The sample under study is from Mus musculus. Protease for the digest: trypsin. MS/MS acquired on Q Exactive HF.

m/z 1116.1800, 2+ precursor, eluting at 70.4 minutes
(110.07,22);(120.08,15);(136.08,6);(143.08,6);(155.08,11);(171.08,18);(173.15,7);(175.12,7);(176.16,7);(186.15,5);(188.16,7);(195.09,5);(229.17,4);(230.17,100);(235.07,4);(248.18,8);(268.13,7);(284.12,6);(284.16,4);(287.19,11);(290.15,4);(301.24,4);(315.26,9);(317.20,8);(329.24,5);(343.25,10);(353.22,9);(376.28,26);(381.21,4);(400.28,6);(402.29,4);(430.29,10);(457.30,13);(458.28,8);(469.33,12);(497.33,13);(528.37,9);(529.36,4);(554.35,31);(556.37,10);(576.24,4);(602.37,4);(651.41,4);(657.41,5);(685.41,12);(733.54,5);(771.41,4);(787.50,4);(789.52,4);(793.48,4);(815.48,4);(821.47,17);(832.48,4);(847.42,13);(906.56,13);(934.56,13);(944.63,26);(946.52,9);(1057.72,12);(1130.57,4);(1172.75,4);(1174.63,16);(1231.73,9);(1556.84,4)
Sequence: [TMT6plex]-LGGVEFNIDLPNK[TMT6plex]K[TMT6plex]
Match probability: 99%
Formula: C94[13C]12H174N21[15N]3O27 | Mass error: +7.2 ppm | Explained intensity: 45% | Bonds covered: 12 of 13 | Measured neutral mass: 2230.345 Da | Residues whose order the peaks leave open: P11-N12
Ion assignments:
120.08 immonium F
230.17 cleaved tag
315.26 a_1
343.25 b_1
376.28 y_1
400.28 b_2
457.30 b_3
528.37 a_4
556.37 b_4
657.41 a_5
685.41 b_5
733.54 y_2
832.48 b_6
944.63 y_4
946.52 b_7
1057.72 y_5
1172.75 y_6
1174.63 b_9